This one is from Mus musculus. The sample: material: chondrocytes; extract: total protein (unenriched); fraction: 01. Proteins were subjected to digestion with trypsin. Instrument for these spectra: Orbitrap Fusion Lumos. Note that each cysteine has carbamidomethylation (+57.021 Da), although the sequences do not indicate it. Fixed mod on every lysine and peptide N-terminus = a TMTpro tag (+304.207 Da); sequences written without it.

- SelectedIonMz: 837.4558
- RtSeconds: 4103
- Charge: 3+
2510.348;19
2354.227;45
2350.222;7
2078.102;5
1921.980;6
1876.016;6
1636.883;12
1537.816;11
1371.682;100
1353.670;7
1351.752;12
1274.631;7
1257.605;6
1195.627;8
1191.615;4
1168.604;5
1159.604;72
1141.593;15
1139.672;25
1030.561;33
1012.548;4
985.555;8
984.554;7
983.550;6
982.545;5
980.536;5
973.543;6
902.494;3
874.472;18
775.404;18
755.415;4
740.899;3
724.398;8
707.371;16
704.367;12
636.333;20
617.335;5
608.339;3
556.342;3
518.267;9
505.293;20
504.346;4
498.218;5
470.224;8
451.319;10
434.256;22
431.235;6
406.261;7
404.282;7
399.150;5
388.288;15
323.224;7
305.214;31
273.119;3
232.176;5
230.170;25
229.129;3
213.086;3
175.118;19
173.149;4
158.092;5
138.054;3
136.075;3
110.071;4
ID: EAMAKPDEGVVASVSGGAAR - 99%
Molecular formula: C94[13C]14H182N26[15N]4O35S
Precursor error: +0.0 ppm
Bonds covered: 16 of 19
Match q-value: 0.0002
Protein's organism: Mus musculus
Observed mass: 2509.346 Da
Peak labels: 175.118 -> y1; 431.235 -> y5; 518.267 -> y6; 617.335 -> y7; 704.367 -> y8; 775.404 -> y9; 874.472 -> y10; 973.543 -> y11; 1030.561 -> y12; 1159.604 -> y13; 1274.631 -> y14; 1371.682 -> y15; 902.494 -> y16 2+; 434.256 -> b1; 505.293 -> b2; 636.333 -> b3; 707.371 -> b4; 1139.672 -> b5; 1351.752 -> b7; 740.899 -> b8 2+; 1537.816 -> b9; 1636.883 -> b10; 158.092 -> y1-NH3; 229.129 -> y2-NH3; 1012.548 -> y12-H2O; 1141.593 -> y13-H2O; 1257.605 -> y14-NH3; 1353.670 -> y15-H2O; 1876.016 -> b13-H2O; 406.261 -> a1; 608.339 -> a3; 2510.348 -> prec; 213.086 -> int PD; 273.119 -> int SGGA; 399.150 -> int PDEG; 498.218 -> int PDEGV; 504.346 -> int AK; 305.214 -> intact tag